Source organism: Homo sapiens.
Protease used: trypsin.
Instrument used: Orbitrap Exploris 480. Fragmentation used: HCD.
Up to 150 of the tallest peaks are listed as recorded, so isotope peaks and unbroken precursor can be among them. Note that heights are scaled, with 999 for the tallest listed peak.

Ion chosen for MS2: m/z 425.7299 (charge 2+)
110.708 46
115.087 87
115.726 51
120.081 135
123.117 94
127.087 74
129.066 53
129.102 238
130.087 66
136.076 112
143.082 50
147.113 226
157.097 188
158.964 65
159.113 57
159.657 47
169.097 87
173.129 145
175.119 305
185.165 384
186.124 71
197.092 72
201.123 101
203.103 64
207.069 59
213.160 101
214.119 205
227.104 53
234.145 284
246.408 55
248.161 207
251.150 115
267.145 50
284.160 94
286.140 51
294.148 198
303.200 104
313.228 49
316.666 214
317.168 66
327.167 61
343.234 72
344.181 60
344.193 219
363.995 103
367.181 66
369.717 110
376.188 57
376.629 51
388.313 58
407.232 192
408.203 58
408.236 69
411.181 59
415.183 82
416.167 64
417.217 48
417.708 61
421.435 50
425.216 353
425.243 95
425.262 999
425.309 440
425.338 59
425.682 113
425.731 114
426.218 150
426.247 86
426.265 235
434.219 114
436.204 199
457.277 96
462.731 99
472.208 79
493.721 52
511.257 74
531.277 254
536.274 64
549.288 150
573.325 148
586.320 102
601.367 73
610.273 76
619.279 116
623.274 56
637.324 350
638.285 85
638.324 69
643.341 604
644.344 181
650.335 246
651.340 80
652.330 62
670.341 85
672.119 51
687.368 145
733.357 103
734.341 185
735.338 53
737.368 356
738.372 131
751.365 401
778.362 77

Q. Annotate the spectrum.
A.
147.113,y1 +K
234.145,y2 +S
436.204,y4 +SD
549.288,y5 +I
650.335,y6 +T
737.368,y7 +S
201.123,b2 +LS
129.102,y1-H2O
130.087,y1-NH3
531.277,y5-H2O
316.666,y6-H2O^2+
284.160,b3-H2O
173.129,a2
417.217,prec-NH3^2+
425.731,prec^2+
317.168,y6-H2O^2+ isotope
651.340,y6 isotope
738.372,y7 isotope

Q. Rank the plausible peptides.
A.
- LSTISDSK	very high

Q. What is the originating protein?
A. Melanoregulin (MREG, Q8N565), residues 130 to 137.

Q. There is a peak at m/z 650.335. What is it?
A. m/z 650.335: y6, the last 6 residues (TISDSK), charge 1+.

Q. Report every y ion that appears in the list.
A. y1, y2, y4, y5, y6 and y7.